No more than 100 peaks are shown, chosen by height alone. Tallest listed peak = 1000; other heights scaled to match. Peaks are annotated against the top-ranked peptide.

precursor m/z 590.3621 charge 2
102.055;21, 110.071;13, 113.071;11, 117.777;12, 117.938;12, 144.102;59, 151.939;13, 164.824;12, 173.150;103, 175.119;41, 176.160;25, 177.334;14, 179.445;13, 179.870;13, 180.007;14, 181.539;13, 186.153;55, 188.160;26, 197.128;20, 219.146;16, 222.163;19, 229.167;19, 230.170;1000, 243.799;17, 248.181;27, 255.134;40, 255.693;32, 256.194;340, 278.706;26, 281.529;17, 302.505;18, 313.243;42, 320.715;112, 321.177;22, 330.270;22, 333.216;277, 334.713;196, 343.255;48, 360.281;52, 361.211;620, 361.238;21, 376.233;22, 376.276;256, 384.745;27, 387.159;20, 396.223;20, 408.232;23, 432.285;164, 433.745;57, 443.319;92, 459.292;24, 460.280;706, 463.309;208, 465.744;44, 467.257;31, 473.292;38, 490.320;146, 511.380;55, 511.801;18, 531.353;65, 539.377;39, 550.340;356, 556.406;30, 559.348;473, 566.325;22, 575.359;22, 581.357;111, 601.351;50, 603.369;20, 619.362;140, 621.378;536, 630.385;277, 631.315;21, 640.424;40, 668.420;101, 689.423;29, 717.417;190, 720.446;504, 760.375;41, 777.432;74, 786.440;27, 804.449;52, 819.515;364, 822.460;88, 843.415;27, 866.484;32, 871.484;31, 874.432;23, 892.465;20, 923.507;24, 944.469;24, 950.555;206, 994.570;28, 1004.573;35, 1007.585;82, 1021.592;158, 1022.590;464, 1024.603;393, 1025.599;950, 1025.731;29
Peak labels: 230.170 tag ion; 333.216 a1; 361.211 b1; 376.276 y1; 432.285 a2; 460.280 b2; 463.309 y2; 531.353 a3; 550.340 y3; 559.348 b3; 581.357 precursor-18^2; 603.369 y4-18; 621.378 y4; 630.385 b4; 689.423 a5; 717.417 b5; 720.446 y5; 786.440 b6-18; 804.449 b6; 819.515 y6
Candidate peptides:
#1 (tmt)-MVVASSK(tmt) (very high)
Modified residues: a TMT 6/10/11-plex tag on the N-terminus and a TMT 6/10/11-plex tag on K7 | Chemical formula: C46[13C]8H96N10[15N]2O14S | Share of listed intensity explained: 54% | Cleavages seen: 6 of 6 | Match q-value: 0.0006 | Precursor neutral mass: 1178.710 Da

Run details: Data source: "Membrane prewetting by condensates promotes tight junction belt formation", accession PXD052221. Organism of origin: Canis lupus familiaris. The sample: strain: MDCK-II. Proteolytic enzyme: trypsin. The spectra were recorded on Orbitrap Fusion Lumos.